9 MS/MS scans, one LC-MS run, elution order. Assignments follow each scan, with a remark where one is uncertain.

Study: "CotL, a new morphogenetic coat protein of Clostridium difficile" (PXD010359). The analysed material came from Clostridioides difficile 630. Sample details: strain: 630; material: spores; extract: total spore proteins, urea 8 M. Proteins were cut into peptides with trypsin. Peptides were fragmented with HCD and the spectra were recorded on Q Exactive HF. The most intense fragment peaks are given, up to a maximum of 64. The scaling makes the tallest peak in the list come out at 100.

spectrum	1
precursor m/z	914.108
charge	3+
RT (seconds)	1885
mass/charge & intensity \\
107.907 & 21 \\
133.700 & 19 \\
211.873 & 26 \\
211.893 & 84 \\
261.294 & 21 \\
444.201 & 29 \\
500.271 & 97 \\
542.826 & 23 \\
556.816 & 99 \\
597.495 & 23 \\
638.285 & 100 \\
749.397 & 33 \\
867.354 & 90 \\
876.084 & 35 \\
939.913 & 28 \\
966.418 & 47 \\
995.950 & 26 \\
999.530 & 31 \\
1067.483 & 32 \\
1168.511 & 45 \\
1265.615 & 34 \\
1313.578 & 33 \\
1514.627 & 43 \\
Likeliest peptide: IPGTDKHIHLIC(cam)GETTVNDGHC(cam)HK as its M+1 isotope (90%)
Molecular formula: C115H183N37O37S2
Calculated mass: 2738.3017 Da
Share of listed intensity explained: 69%
Peak annotations:
* 638.285 = y5
* 556.816 = b10++
* 500.271 = b9++
* 867.354 = y7
* 966.418 = y8
* 1168.511 = y10
* 1514.627 = y13
* 876.084 = y23+++
* 749.397 = b7
* 1067.483 = y9
* 999.530 = b9
* 444.201 = y3
* 995.950 = y17++

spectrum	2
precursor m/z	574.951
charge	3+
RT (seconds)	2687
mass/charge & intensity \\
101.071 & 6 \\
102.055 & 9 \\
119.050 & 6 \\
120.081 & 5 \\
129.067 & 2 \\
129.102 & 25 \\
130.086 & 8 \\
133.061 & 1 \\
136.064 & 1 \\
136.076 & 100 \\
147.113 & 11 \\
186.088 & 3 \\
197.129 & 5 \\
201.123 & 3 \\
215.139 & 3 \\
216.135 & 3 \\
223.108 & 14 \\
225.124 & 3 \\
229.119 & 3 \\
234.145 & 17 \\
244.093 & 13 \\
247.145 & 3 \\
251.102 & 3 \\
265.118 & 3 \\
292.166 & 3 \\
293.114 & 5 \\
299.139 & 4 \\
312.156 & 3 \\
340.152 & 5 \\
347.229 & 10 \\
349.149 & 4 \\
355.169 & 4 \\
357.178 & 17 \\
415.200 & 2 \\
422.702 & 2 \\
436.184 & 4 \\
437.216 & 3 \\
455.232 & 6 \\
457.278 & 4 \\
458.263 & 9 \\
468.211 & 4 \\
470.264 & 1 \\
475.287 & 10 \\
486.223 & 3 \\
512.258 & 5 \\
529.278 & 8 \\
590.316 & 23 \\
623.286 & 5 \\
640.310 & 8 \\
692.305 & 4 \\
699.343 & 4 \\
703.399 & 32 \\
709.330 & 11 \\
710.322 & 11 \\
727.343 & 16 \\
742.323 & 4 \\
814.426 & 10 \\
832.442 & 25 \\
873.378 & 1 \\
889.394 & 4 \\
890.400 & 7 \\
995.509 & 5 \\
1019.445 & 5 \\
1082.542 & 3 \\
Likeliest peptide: KYYGQSYELDQLSK as its M+1 isotope (99%)
Molecular formula: C78H116N18O26
Calculated mass: 1720.8308 Da
Share of listed intensity explained: 86%
Peak annotations:
* 136.076 = Y immonium
* 703.399 = y6
* 832.442 = y7
* 129.102 = y1-H2O
* 590.316 = y5
* 234.145 = y2
* 357.178 = LDQ internal
* 727.343 = b6
* 223.108 = SY-CO internal
* 244.093 = DQ internal
* 709.330 = b6-H2O
* 147.113 = y1
* 710.322 = b6-NH3
* 814.426 = y7-H2O
* 475.287 = y4
* 347.229 = y3
* 458.263 = y4-NH3
* 102.055 = E immonium
* 640.310 = b5
* 130.086 = y1-NH3
* 890.400 = b7
* 455.232 = b3
* 101.071 = Q immonium
* 293.114 = YE internal
* 623.286 = b5-NH3
* 1019.445 = b8
* 995.509 = y8
* 457.278 = y4-H2O
* 349.149 = YGQ internal
* 355.169 = b6-H2O++
* 699.343 = a6
* 436.184 = YGQS internal
* 251.102 = SY internal
* 486.223 = ELDQ internal
* 265.118 = YE-CO internal
* 292.166 = b2
* 437.216 = b3-H2O
* 1082.542 = y9
* 216.135 = y2-H2O
* 186.088 = GQ internal
* 229.119 = LD internal
* 201.123 = LS internal
* 470.264 = LDQL internal
* 873.378 = b7-NH3

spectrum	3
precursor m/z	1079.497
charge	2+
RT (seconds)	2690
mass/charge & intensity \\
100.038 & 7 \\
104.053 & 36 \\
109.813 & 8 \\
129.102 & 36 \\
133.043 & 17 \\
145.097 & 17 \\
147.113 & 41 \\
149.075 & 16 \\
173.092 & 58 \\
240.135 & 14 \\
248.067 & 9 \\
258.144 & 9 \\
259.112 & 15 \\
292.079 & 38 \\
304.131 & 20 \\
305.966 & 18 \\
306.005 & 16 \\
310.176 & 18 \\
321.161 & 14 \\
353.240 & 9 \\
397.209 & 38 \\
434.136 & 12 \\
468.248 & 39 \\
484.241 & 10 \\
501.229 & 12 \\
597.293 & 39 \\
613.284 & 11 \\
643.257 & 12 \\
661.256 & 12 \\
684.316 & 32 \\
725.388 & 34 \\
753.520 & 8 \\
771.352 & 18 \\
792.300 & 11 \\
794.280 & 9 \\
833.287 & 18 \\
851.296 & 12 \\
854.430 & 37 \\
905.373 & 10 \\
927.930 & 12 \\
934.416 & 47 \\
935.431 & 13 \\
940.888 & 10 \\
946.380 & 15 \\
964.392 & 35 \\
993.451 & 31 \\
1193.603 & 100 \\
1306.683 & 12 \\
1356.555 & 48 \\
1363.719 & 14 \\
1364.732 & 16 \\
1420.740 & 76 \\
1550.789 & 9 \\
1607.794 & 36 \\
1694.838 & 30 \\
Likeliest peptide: TAMC(cam)SGEGGILPEEKEASYK as its M+1 isotope (98%)
Molecular formula: C90H145N23O34S2
Calculated mass: 2155.9766 Da
Share of listed intensity explained: 67%
Peak annotations:
* 1193.603 = y10
* 1420.740 = y13
* 173.092 = b2
* 147.113 = y1
* 597.293 = y5
* 468.248 = y4
* 397.209 = y3
* 292.079 = MC(cam) internal
* 854.430 = y7
* 129.102 = y1-H2O
* 104.053 = M immonium
* 964.392 = b10
* 725.388 = y6
* 684.316 = PEEKEA internal
* 304.131 = b3
* 833.287 = b9-H2O
* 310.176 = y2
* 145.097 = a2
* 133.043 = C(cam) immonium
* 1364.732 = y12 iso1
* 946.380 = b10-H2O
* 1363.719 = y12
* 240.135 = EK-H2O internal
* 1306.683 = y11
* 434.136 = C(cam)SGE internal
* 851.296 = b9
* 613.284 = PEEKE internal
* 484.241 = PEEK internal
* 258.144 = EK internal
* 794.280 = b8

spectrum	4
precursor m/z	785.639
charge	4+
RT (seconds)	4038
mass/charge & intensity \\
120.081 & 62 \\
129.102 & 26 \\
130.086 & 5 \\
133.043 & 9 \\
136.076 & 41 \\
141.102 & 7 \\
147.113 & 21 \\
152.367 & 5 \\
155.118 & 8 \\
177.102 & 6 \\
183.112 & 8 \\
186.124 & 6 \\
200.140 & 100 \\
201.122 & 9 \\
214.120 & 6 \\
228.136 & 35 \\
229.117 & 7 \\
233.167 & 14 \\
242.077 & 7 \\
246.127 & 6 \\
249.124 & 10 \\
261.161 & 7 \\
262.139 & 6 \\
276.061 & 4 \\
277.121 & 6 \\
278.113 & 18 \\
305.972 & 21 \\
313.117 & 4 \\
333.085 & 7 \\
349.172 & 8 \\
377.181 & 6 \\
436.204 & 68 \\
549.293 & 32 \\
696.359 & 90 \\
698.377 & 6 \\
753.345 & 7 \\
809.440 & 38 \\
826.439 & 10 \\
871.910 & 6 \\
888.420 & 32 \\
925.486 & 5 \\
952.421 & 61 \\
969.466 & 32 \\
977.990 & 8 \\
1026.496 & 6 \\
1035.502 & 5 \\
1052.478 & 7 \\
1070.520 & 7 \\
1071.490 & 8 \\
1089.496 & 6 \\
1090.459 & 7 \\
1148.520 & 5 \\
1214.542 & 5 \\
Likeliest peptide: NILDKQNVVDNKESELDNTC(cam)IFISSDK as its M+1 isotope (85%)
Molecular formula: C132H216N36O50S
Calculated mass: 3137.5187 Da
Share of listed intensity explained: 66%
Peak annotations:
* 200.140 = a2
* 696.359 = y6
* 436.204 = y4
* 120.081 = F immonium
* 809.440 = y7
* 228.136 = b2
* 969.466 = y8
* 549.293 = y5
* 129.102 = y1-H2O
* 147.113 = y1
* 233.167 = IF-CO internal
* 826.439 = b7
* 201.122 = IS internal
* 133.043 = C(cam) immonium
* 977.990 = b17++
* 349.172 = y3
* 183.112 = IS-H2O internal
* 229.117 = LD internal
* 261.161 = IF internal
* 1070.520 = y9
* 1026.496 = b18-NH3++
* 186.124 = NV-CO internal
* 262.139 = y2
* 214.120 = NV internal
* 130.086 = y1-NH3

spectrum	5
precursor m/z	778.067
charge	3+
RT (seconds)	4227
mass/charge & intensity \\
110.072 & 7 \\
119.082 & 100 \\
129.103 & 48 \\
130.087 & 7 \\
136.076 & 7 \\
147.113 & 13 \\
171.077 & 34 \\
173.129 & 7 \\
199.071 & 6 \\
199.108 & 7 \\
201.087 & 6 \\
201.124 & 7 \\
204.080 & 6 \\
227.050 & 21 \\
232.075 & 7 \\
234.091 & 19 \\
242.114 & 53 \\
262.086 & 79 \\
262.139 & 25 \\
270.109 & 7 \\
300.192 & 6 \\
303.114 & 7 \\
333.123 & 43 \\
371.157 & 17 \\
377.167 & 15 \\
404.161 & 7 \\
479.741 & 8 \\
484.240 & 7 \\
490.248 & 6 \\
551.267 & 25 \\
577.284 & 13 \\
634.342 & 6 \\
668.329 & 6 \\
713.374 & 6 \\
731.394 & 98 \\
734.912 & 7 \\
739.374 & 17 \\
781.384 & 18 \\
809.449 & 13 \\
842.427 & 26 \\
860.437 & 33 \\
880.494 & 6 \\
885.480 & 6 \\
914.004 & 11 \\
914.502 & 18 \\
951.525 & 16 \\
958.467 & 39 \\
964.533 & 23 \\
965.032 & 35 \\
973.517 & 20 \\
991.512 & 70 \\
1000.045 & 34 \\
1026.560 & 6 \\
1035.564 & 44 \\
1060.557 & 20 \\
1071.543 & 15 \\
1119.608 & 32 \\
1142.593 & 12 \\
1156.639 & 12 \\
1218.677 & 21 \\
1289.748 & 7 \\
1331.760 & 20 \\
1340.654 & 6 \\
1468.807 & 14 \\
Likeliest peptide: TC(cam)AATGSTLHLVKPLGFSLDDK as its M+1 isotope (90%)
Molecular formula: C102H167N27O33S
Calculated mass: 2330.1940 Da
Share of listed intensity explained: 50%
Peak annotations:
* 262.086 = b2
* 991.512 = y9
* 129.103 = y1-H2O
* 1035.564 = y20++
* 333.123 = b3
* 965.032 = y18++ iso1
* 1000.045 = y19++
* 1119.608 = y10
* 262.139 = y2
* 964.533 = y18++
* 1218.677 = y11
* 1331.760 = y12
* 234.091 = a2
* 914.502 = y17++ iso1
* 781.384 = y7
* 377.167 = y3
* 1468.807 = y13
* 577.284 = y5
* 147.113 = y1
* 914.004 = y17++
* 110.072 = H immonium
* 734.912 = y13++
* 173.129 = SL-CO internal
* 232.075 = C(cam)A internal
* 201.124 = SL internal
* 303.114 = C(cam)AA internal
* 404.161 = b4
* 130.087 = y1-NH3
* 490.248 = y4
* 204.080 = C(cam)A-CO internal
* 1026.560 = y20-H2O++

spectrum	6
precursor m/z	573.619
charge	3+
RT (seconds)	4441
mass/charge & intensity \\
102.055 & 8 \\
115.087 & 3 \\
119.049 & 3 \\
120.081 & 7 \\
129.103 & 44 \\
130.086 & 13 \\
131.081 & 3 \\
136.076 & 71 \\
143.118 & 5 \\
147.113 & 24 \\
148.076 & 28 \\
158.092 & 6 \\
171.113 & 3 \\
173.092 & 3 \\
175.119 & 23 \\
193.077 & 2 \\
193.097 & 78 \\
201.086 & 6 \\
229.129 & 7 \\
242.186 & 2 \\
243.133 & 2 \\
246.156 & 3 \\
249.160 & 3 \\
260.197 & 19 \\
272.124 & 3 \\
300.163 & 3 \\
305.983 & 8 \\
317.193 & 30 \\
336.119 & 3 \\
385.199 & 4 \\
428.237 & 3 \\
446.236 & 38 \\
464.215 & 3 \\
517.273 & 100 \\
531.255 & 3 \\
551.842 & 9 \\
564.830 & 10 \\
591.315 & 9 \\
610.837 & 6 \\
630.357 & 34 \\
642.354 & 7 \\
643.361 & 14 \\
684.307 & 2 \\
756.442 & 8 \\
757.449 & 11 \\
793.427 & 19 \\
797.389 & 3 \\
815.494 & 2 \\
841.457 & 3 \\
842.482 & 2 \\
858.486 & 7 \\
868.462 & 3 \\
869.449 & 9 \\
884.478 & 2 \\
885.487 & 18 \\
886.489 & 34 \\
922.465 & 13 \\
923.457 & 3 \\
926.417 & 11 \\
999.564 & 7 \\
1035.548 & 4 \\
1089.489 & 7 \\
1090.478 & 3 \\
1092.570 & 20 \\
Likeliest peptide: unknown

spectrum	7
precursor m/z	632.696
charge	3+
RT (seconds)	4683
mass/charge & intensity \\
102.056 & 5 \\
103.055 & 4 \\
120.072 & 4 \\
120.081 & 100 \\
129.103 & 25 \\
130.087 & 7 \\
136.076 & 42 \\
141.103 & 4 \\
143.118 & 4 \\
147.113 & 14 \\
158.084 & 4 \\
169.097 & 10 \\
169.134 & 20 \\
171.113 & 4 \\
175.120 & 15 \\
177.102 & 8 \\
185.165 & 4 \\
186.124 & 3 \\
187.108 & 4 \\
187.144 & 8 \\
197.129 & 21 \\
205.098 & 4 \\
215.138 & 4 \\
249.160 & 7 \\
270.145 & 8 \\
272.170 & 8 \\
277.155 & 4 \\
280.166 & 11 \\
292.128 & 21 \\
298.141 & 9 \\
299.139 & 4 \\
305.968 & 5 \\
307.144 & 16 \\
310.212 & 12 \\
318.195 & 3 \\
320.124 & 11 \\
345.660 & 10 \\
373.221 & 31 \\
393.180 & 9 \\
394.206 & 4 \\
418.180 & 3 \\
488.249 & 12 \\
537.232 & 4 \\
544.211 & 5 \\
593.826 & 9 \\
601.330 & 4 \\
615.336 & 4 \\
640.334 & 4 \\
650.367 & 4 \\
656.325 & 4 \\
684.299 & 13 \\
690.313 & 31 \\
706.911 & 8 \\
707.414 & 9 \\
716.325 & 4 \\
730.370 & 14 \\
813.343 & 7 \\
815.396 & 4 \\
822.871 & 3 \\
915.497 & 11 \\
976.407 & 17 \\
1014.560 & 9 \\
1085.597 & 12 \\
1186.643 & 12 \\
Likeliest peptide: VSTPVLLTAVK(cm)ELNTPR (70%)
Peak annotations:
* 373.221 = y3
* 175.120 = y1
* 1186.643 = y10
* 1085.597 = y9
* 310.212 = PVL internal
* 915.497 = y7
* 169.097 = b2-H2O
* 1014.560 = y8
* 593.826 = y10++
* 707.414 = y12++ iso1
* 706.911 = y12++
* 270.145 = b3-H2O
* 272.170 = y2
* 102.056 = E immonium
* 187.108 = b2
* 650.367 = y11++

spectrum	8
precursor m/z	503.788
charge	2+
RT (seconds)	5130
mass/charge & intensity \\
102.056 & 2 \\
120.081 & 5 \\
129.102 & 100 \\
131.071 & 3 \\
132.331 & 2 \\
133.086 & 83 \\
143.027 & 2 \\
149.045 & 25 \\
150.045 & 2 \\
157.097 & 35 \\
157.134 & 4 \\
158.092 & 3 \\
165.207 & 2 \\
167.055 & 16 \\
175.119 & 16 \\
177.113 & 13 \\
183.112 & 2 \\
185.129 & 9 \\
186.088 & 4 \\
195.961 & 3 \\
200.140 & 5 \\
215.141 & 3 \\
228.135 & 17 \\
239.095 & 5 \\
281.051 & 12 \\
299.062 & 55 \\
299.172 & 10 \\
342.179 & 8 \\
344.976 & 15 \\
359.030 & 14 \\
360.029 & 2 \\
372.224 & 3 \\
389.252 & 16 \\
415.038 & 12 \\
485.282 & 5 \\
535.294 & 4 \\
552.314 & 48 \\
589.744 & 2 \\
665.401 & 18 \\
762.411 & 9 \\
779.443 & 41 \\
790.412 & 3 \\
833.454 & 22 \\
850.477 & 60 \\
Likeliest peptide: (carb)-IANIYTLR (85%)
Molecular formula: C45H75N13O13
Calculated mass: 1005.5607 Da
Share of listed intensity explained: 59%
Peak annotations:
* 129.102 = a1
* 850.477 = y7
* 552.314 = y4
* 779.443 = y6
* 157.097 = b1
* 833.454 = y7-NH3
* 665.401 = y5
* 228.135 = b2
* 389.252 = y3
* 175.119 = y1
* 299.172 = ANI internal
* 762.411 = y6-NH3
* 342.179 = b3
* 200.140 = a2
* 535.294 = y4-NH3
* 186.088 = AN internal
* 158.092 = y1-NH3
* 372.224 = y3-NH3
* 215.141 = TL internal

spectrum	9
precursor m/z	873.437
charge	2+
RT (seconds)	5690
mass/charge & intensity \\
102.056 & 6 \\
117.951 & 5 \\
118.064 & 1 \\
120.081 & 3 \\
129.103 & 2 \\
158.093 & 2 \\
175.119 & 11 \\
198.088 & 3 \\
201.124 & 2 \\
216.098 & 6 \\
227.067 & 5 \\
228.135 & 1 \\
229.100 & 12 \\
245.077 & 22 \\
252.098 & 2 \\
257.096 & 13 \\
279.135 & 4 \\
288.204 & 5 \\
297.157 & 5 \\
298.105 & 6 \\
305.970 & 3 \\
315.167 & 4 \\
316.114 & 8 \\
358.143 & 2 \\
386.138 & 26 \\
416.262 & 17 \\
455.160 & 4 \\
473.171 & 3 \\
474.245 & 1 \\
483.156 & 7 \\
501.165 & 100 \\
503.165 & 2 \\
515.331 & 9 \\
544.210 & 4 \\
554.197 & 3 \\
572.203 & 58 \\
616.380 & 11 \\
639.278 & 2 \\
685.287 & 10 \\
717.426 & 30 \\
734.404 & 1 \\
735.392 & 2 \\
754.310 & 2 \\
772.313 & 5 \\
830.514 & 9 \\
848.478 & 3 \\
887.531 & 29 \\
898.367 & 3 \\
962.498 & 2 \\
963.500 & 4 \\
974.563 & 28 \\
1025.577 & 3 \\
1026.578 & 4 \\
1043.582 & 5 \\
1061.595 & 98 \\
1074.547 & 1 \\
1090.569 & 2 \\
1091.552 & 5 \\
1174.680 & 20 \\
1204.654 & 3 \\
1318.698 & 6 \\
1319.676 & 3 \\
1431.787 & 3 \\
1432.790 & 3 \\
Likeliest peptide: C(pyrocam)LEDAISSGITTVQLR (50%); alternatively C(pyrocam)IEDAISSGITTVQLR (25%)
The I/L forms fit the peaks equally well.
Peak annotations for the first candidate:
* 501.165 = b4
* 1061.595 = y10
* 572.203 = b5
* 717.426 = y6
* 887.531 = y8
* 974.563 = y9
* 386.138 = b3
* 245.077 = ED internal
* 1174.680 = y11
* 416.262 = y3
* 257.096 = b2
* 229.100 = a2
* 175.119 = y1
* 616.380 = y5
* 685.287 = b6
* 515.331 = y4
* 830.514 = y7
* 316.114 = EDA internal
* 483.156 = b4-H2O
* 102.056 = E immonium
* 298.105 = EDA-H2O internal
* 772.313 = b7
* 288.204 = y2
* 1043.582 = y10-H2O
* 227.067 = ED-H2O internal
* 544.210 = a5
* 473.171 = a4
* 554.197 = b5-H2O
* 898.367 = b9-H2O
* 358.143 = a3
* 158.093 = y1-NH3
* 201.124 = IS internal
* 754.310 = b7-H2O
* 228.135 = VQ internal